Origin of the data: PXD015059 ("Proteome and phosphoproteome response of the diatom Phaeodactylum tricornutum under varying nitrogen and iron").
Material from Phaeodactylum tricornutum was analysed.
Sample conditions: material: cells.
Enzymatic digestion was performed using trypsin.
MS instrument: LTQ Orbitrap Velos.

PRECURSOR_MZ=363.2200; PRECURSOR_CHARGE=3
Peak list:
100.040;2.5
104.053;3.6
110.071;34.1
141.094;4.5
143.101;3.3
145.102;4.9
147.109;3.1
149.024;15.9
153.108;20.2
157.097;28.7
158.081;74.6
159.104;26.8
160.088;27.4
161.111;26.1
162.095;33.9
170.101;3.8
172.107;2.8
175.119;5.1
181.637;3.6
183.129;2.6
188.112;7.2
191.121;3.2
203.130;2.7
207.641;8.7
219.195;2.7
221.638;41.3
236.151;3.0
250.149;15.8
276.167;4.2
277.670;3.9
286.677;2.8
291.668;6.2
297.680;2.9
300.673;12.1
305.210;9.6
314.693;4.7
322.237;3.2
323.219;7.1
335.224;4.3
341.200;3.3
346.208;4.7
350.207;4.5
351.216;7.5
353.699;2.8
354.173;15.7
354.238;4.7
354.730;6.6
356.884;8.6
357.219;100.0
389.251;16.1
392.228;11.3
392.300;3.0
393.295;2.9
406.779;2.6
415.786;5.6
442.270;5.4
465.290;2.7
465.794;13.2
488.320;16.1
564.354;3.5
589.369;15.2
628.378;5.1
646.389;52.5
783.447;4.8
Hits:
  [+304.2054]-HGTVLTR: almost certain, 99%
PTMs: an iTRAQ 8-plex tag on the N-terminus
Explained intensity: 45%
Bonds covered: 6 of 6
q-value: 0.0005
Protein: tRNA-guanine(15) transglycosylase-like domain-containing protein (PTTT1_LOCUS3558, A0A8J9SDY9)
Residues: 432-438
Taxon: Phaeodactylum tricornutum
Precursor neutral mass: 1086.638 Da
Order not shown by the fragments: none
Annotation: 357.219 = p-H2O³⁺, 646.389 = y6, 221.638 = b1²⁺, 110.071 = Imm-H, 488.320 = y4, 389.251 = y3, 250.149 = b2²⁺, 589.369 = y5, 300.673 = b3²⁺, 305.210 = intact tag, 291.668 = b3-H2O²⁺, 442.270 = b1, 175.119 = y1, 628.378 = y6-H2O, 314.693 = y6-H2O²⁺, 350.207 = b4²⁺, 276.167 = y2, 341.200 = b4-H2O²⁺, 236.151 = y4-NH3²⁺, 286.677 = y5-NH3²⁺